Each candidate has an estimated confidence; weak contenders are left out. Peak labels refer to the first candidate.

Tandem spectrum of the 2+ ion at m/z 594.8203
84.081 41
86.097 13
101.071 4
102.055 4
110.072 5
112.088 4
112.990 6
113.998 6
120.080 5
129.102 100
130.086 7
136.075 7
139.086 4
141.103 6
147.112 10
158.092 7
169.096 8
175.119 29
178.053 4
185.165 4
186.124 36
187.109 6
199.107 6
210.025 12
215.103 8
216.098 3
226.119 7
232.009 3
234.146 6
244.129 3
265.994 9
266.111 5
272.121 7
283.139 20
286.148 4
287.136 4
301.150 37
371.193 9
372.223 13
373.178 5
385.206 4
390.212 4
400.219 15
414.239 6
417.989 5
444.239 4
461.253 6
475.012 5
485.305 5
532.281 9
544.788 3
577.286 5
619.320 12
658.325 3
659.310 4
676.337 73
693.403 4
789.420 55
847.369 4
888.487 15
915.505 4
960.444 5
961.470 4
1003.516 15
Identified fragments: 175.119 -> y1 +R, 390.212 -> y4 +SGA, 532.281 -> y6 +AA, 619.320 -> y7 +S, 676.337 -> y8 +G, 789.420 -> y9 +L, 888.487 -> y10 +V, 1003.516 -> y11 +D, 186.124 -> b2 +GK, 301.150 -> b3 +D, 400.219 -> b4 +V, 158.092 -> y1-NH3, 286.148 -> y3-NH3, 373.178 -> y4-NH3, 658.325 -> y8-H2O, 659.310 -> y8-NH3, 169.096 -> b2-NH3, 283.139 -> b3-H2O, 372.223 -> a4, 187.109 -> internal-DV-CO, 215.103 -> internal-DV, 216.098 -> internal-GSA, 244.129 -> internal-KD, 287.136 -> internal-GSAA, 385.206 -> internal-DVLG, 84.081 -> Imm-K-NH3, 86.097 -> Imm-L/I, 112.088 -> Imm-R-NH3
ID: GKDVLGSAASGAR
Certainty: confident
PTMs: none | Formula: C48H85N17O18 | Precursor error: +0.2 ppm | Intensity explained: 60% | Cleavages seen: 8 of 12 | Protein: Calcium-dependent secretion activator 1 (Cadps, Q80TJ1) | Protein positions: 20-32 | Organism: Mus musculus | Precursor neutral mass: 1187.626 Da | Order taken from the database: G1-K2, S10-A12

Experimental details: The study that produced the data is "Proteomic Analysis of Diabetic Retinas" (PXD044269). The sample material stems from Mus musculus. The study asks how diabetes changes the retinal proteome and O-glycoproteome in mice. Retinas from streptozotocin-induced diabetic and vehicle-treated control mice were taken 12 weeks after injection and analysed by global GeLC-MS/MS proteomics, with a separate O-glycan enriched workflow. Sample conditions: strain: C57BL/6J; material: retina; extract: global proteome (no glycan enrichment). Protein cleavage by trypsin. Which instrument and fragmentation? LTQ Orbitrap Velos and HCD.